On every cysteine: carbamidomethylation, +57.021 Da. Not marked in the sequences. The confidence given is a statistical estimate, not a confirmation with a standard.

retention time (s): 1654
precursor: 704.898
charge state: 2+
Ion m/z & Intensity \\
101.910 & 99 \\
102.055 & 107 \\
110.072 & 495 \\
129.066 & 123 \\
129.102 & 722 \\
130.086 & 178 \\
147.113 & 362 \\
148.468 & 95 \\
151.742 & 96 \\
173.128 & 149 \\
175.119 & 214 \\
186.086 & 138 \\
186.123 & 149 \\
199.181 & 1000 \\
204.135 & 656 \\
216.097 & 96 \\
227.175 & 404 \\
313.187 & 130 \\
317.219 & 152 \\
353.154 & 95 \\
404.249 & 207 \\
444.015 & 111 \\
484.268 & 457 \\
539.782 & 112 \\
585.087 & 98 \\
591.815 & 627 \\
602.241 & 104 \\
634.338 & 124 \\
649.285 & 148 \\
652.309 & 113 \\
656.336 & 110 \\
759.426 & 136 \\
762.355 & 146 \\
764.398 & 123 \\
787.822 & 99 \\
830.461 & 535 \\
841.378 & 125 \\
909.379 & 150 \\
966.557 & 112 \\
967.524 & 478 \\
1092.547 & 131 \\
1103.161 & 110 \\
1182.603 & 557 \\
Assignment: IISQHANIQSLGK
Assignment confidence: confident
Monoisotopic mass: 1407.7834 Da | Explained intensity: 74% | Backbone bonds with an ion: 9 of 12 | Source protein: Putative eukaryotic initiation factor-3 subunit 10 (TGGT1_201680, S7WB14) | Taxon: Toxoplasma gondii | Measured neutral mass: 1407.781 Da | Residues the ladder does not order: S3-Q4, I8-Q9
Assigned peaks: imm H (110.07), y1-18 (129.10), y1-17 (130.09), y1 (147.11), int(AN) (186.09), y2-18 (186.12), a2 (199.18), y2 (204.14), int(SQ) (216.10), b2 (227.18), y3 (317.22), int(SQH) (353.15), y4 (404.25), y9^2 (484.27), y10-17^2 (539.78), y11^2 (591.82), y7 (759.43), b7 (764.40), y8 (830.46), y9 (967.52), y11 (1182.60)

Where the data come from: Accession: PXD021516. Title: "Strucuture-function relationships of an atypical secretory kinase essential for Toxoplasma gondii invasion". Material from Toxoplasma gondii GT1 was analysed. The protein sample was treated with trypsin for digestion. Acquired on Q Exactive Plus.